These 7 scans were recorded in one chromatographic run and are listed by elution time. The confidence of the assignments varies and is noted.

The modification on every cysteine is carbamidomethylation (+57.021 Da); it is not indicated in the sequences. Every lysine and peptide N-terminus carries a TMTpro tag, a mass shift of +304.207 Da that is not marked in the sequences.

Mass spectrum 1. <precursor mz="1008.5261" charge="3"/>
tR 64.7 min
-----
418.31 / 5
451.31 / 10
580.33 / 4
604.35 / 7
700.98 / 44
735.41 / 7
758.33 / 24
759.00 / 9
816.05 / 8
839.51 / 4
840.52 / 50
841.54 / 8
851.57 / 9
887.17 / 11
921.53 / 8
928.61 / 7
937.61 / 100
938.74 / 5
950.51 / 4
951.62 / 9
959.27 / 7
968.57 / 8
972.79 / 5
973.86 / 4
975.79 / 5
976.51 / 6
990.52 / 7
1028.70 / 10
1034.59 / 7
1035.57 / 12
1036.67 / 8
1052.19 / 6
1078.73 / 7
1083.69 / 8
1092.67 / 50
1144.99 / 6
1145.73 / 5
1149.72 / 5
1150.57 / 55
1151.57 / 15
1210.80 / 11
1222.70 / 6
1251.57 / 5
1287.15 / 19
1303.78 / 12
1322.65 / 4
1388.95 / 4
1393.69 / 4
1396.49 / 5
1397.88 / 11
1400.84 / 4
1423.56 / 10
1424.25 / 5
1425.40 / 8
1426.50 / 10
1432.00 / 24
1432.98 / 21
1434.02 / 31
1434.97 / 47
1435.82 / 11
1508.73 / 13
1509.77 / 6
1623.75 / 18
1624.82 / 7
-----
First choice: LGEMWNN(deam)TAADDKQPYEK 0.95
Modified residues: deamidation on N7 | Monoisotopic mass: 3022.5528 Da | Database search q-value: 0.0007 | Species: Homo sapiens
Annotation: [(418.31, "b1"), (451.31, "y1"), (580.33, "y2"), (604.35, "b3"), (700.98, "y6 2+"), (735.41, "b4"), (816.05, "y8 2+"), (840.52, "y4"), (841.54, "y4 iso1"), (851.57, "y9 2+"), (887.17, "y10 2+"), (921.53, "b5"), (928.61, "y11-H2O 2+"), (937.61, "y11 2+"), (950.51, "y5-H2O"), (951.62, "y5-NH3"), (968.57, "y5"), (1028.70, "b13 2+"), (1035.57, "b6"), (1036.67, "b6 iso1"), (1052.19, "y13 2+"), (1083.69, "b14-H2O 2+"), (1092.67, "b14 2+"), (1144.99, "y14 2+"), (1150.57, "b7"), (1151.57, "b7 iso1"), (1210.80, "y15 2+"), (1222.70, "b16 2+"), (1251.57, "b8"), (1287.15, "b17 2+"), (1303.78, "y17 2+"), (1322.65, "b9"), (1393.69, "b10"), (1400.84, "y6"), (1508.73, "b11"), (1509.77, "b11 iso1"), (1623.75, "b12"), (1624.82, "b12 iso1")]

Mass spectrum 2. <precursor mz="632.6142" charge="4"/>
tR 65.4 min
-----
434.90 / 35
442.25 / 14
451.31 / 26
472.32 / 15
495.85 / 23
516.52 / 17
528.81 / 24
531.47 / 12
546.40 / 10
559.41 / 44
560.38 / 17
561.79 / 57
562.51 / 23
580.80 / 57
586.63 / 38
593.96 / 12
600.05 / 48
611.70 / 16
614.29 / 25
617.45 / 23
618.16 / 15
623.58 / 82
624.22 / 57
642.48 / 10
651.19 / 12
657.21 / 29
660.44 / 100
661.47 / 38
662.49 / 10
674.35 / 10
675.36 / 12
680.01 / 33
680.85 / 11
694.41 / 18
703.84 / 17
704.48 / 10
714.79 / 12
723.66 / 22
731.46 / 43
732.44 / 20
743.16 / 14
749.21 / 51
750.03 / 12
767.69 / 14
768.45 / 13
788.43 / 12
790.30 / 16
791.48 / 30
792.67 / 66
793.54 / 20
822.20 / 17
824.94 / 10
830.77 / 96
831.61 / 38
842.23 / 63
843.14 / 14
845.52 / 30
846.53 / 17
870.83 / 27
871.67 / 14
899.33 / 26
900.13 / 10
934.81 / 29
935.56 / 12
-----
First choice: LLEAHYARPEVVGQTSALLR 0.99
Modified residues: only the fixed ones | Monoisotopic mass: 2526.4243 Da | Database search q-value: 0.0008 | Species: Homo sapiens
Annotation: [(434.90, "b5 2+"), (472.32, "y4"), (516.52, "b6 2+"), (531.47, "b2"), (559.41, "y5"), (560.38, "y5 iso1"), (561.79, "b12 3+"), (580.80, "b13 3+"), (623.58, "y17 3+ or b14 3+"), (642.48, "b3-H2O or y6-H2O"), (660.44, "y6 or b3"), (731.46, "b4"), (732.44, "b4 iso1"), (743.16, "b10 2+"), (749.21, "y14 2+"), (788.43, "y7"), (792.67, "b11 2+"), (830.77, "y15 2+"), (842.23, "b12 2+"), (845.52, "y8"), (846.53, "y8 iso1"), (934.81, "y17 2+ or b14 2+")]

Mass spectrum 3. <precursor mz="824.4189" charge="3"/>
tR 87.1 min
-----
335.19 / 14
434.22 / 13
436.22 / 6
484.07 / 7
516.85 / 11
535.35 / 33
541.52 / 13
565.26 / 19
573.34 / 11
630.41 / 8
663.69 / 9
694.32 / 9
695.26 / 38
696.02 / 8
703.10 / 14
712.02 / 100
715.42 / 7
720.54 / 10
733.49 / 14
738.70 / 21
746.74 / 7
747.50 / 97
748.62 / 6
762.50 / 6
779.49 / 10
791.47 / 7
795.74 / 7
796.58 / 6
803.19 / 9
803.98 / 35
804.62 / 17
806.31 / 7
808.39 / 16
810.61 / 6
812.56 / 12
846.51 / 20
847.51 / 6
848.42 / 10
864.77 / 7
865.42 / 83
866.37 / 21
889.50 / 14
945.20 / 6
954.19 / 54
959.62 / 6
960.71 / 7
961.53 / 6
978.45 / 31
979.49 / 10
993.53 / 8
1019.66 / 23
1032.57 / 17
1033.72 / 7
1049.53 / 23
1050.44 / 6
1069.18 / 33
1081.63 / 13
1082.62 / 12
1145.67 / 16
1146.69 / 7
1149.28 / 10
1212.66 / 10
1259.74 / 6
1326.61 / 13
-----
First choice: MVPTIN(deam)AINYALGNEMVCR 0.95
Modified residues: deamidation on N6 | Monoisotopic mass: 2470.2343 Da | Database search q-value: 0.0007 | Species: Homo sapiens
Annotation: [(335.19, "y2"), (434.22, "y3"), (436.22, "b1"), (535.35, "b2"), (565.26, "y4"), (573.34, "b8 2+"), (630.41, "b9 2+"), (663.69, "y11 2+"), (694.32, "y5"), (703.10, "b10-H2O 2+"), (712.02, "b10 2+"), (715.42, "b4-H2O"), (720.54, "y12 2+"), (733.49, "b4"), (747.50, "b11 2+"), (803.98, "b12 2+"), (808.39, "y6"), (846.51, "b5"), (847.51, "b5 iso1"), (848.42, "y7-NH3"), (865.42, "y7"), (866.37, "y7 iso1"), (889.50, "b14 2+"), (945.20, "b15-H2O 2+"), (954.19, "b15 2+"), (978.45, "y8"), (979.49, "y8 iso1"), (1019.66, "b16 2+"), (1032.57, "b7"), (1033.72, "b7 iso1"), (1049.53, "y9"), (1050.44, "y9 iso1"), (1069.18, "b17 2+"), (1145.67, "b8"), (1146.69, "b8 iso1"), (1149.28, "b18 2+"), (1212.66, "y10"), (1259.74, "b9"), (1326.61, "y11")]

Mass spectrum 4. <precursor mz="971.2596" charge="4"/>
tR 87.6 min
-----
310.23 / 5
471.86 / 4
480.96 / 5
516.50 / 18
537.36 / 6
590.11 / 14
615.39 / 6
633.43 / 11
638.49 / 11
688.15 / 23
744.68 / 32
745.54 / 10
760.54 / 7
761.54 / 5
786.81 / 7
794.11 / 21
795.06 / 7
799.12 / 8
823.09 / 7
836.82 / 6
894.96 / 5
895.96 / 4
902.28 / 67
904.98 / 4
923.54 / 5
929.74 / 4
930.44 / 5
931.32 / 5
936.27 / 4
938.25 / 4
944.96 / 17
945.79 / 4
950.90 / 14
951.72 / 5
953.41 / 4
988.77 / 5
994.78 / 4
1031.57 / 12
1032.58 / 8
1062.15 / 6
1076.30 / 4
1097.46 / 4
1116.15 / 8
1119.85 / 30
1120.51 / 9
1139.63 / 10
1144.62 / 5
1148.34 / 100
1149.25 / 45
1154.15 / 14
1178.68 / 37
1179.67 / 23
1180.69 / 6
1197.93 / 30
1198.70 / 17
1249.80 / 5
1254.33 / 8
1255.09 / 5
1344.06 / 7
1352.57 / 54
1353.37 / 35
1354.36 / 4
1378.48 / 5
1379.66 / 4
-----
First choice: QLSPTEAFPVLVGDM(ox)DNSGSLNAQVIHQLGPGLR as its M+1 isotope 0.50 or QLSPTEAFPVLVGDM(ox)DNSGSLN(deam)AQVIHQLGPGLR 0.10 or QLSPTEAFPVLVGDM(ox)DN(deam)SGSLNAQVIHQLGPGLR 0.10 or QLSPTEAFPVLVGDM(ox)DNSGSLNAQVIHQ(deam)LGPGLR 0.05
Annotation for the first candidate: [(516.50, "b7 2+"), (590.11, "b8 2+"), (633.43, "b3"), (638.49, "b9 2+"), (688.15, "b10 2+"), (744.68, "b11 2+"), (794.11, "b12 2+"), (902.28, "y26 3+"), (931.32, "y18 2+"), (950.90, "y27 3+"), (988.77, "y19 2+"), (1031.57, "b7"), (1032.58, "b7 iso1"), (1062.15, "y20 2+"), (1119.85, "y21 2+"), (1148.34, "y22 2+"), (1178.68, "b8"), (1179.67, "b8 iso1"), (1197.93, "y23 2+"), (1254.33, "y24 2+"), (1352.57, "y26 2+")]

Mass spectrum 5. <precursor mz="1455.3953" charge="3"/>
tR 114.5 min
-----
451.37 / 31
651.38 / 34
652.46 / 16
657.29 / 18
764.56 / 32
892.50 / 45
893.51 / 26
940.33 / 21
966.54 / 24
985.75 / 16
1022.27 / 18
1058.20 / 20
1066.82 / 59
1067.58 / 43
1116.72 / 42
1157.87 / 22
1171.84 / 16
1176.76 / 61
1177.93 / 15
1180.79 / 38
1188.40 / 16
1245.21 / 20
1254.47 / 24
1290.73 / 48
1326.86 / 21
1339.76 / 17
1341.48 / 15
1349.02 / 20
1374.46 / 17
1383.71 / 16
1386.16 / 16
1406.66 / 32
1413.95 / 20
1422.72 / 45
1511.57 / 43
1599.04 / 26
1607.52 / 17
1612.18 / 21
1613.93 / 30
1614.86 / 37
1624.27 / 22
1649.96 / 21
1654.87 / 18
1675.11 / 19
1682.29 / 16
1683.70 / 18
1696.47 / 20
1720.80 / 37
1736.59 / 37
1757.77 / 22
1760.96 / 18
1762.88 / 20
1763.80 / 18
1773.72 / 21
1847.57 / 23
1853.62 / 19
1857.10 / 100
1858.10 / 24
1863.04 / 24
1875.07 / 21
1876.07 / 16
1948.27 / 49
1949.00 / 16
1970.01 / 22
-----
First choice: AFLQQPDDYESYLEGAVYIDQYCNPLSDISLK as its M+1 isotope 0.95
Modified residues: only the fixed ones | Monoisotopic mass: 4362.1539 Da | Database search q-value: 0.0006 | Species: Homo sapiens
Annotation: [(451.37, "y1"), (651.38, "y3"), (652.46, "y3 iso1"), (764.56, "y4"), (892.50, "b5"), (893.51, "b5 iso1"), (966.54, "y6"), (985.75, "y14 2+"), (1066.82, "b16 2+"), (1116.72, "y16 2+"), (1171.84, "y18-H2O 2+"), (1176.76, "y8"), (1177.93, "y8 iso1"), (1180.79, "y18 2+"), (1245.21, "y19 2+ or b19-H2O 2+"), (1254.47, "b19 2+"), (1290.73, "y9"), (1374.46, "y21-H2O 2+"), (1511.57, "b10"), (1599.04, "b11"), (1613.93, "y11"), (1614.86, "y11 iso1"), (1736.59, "y27 2+"), (1857.10, "y13 or b29 2+"), (1875.07, "b13"), (1876.07, "b13 iso1"), (1948.27, "b31-H2O 2+"), (1970.01, "y14")]

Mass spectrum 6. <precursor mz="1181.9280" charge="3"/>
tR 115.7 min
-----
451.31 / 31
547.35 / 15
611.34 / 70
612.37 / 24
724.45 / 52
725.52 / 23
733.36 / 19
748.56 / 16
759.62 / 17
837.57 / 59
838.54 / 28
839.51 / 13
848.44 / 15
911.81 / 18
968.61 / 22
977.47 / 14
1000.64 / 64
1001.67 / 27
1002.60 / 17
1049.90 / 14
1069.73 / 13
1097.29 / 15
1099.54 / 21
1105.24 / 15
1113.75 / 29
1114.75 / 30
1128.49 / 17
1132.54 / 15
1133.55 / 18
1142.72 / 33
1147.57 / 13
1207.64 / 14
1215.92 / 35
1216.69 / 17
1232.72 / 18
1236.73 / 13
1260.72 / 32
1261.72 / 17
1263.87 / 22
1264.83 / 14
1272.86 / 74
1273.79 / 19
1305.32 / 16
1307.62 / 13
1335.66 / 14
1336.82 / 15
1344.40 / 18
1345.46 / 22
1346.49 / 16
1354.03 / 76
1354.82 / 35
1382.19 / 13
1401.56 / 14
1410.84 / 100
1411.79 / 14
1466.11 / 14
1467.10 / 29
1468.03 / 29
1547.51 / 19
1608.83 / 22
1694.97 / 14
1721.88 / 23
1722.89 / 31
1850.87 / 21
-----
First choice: EISVDEDDQCLLQN(deam)DGFFLYLLCK 0.75 or EISVDEDDQCLLQ(deam)NDGFFLYLLCK 0.15
Same sequence; the site is what is uncertain.
Species: Homo sapiens
Annotation for the first candidate: [(451.31, "y1"), (547.35, "b2"), (611.34, "y2"), (612.37, "y2 iso1"), (724.45, "y3"), (725.52, "y3 iso1"), (733.36, "b4 or y9 2+"), (748.56, "b10 2+"), (837.57, "y4"), (838.54, "y4 iso1"), (848.44, "b5"), (968.61, "y13 2+"), (977.47, "b6"), (1000.64, "y5"), (1001.67, "y5 iso1"), (1105.24, "y15 2+"), (1113.75, "y6"), (1133.55, "b17-H2O 2+"), (1142.72, "b17 2+"), (1207.64, "b8"), (1215.92, "b18 2+"), (1260.72, "y7"), (1261.72, "y7 iso1"), (1263.87, "b19-H2O 2+"), (1272.86, "b19 2+"), (1307.62, "a9"), (1335.66, "b9"), (1354.03, "b20 2+"), (1410.84, "b21 2+"), (1547.51, "b23 2+"), (1608.83, "b11"), (1694.97, "y11"), (1721.88, "b12"), (1722.89, "b12 iso1")]

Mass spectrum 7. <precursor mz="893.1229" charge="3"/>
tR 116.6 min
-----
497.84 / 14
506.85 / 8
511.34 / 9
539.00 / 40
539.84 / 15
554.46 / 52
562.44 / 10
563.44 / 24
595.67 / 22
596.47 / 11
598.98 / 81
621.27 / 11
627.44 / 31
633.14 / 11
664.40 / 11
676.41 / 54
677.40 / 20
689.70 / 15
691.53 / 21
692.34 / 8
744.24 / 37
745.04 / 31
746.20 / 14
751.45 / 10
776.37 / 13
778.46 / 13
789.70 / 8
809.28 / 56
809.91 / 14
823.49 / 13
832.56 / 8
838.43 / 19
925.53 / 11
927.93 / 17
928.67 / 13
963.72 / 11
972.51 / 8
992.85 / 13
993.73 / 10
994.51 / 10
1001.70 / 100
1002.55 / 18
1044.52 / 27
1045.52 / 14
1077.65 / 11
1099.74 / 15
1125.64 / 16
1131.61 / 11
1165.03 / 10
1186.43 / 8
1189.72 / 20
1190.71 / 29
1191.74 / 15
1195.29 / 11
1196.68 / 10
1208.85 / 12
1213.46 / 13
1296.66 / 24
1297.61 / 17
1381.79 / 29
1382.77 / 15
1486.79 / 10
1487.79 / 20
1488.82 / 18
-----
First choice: SGSLEFSIAGQPNDFFPVQVSF 0.90
Modified residues: only the fixed ones | Monoisotopic mass: 2676.3396 Da | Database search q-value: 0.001 | Species: Homo sapiens
Annotation: [(598.98, "b9 2+"), (627.44, "b10 2+"), (676.41, "y6"), (677.40, "y6 iso1"), (691.53, "b11 2+"), (778.46, "b5"), (823.49, "y7"), (925.53, "b6"), (927.93, "b15 2+"), (994.51, "b7-H2O"), (1001.70, "b16 2+"), (1099.74, "b18 2+"), (1125.64, "b8"), (1196.68, "b9"), (1213.46, "b20 2+"), (1296.66, "y11"), (1297.61, "y11 iso1"), (1381.79, "b11"), (1382.77, "b11 iso1")]

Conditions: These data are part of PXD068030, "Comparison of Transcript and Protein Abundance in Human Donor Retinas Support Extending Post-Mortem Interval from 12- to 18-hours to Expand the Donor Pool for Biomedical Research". Species: Homo sapiens. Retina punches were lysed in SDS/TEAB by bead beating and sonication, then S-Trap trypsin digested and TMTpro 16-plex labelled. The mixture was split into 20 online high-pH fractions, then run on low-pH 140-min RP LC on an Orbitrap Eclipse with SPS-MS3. Sample conditions: material: retina (macular punch inferior to fovea); mixed in multiplex: post-mortem interval 12 h and 18 h, 7 donors; fraction: high pH fraction 29% acetonitrile. The enzyme used for digestion was trypsin. The measurements used Orbitrap Eclipse as the mass spectrometer and CID for fragmentation. Fragment tolerance: 0.5 m/z.